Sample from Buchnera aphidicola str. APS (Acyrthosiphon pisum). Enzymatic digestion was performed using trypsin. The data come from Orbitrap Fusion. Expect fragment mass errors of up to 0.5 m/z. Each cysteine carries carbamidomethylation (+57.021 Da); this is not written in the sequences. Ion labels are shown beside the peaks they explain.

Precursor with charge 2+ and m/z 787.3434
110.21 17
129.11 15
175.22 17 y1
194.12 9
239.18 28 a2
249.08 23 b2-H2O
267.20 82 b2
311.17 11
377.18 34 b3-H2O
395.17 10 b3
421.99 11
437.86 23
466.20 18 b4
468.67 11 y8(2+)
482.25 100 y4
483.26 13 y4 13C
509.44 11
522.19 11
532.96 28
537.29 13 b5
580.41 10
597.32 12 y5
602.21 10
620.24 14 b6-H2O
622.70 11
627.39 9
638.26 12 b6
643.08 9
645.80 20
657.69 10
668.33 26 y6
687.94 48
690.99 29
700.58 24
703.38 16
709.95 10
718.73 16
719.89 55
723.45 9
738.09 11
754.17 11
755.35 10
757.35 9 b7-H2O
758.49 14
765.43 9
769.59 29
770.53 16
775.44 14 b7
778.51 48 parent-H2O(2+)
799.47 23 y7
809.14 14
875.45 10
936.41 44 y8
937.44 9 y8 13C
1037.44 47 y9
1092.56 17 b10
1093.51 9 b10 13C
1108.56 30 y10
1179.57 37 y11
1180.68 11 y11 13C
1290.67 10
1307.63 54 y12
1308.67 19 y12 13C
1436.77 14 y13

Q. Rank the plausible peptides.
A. HEQAATHMADGYSR [firm]

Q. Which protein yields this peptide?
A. Acetolactate synthase large subunit (ilvI, P57321), residues 50 to 63.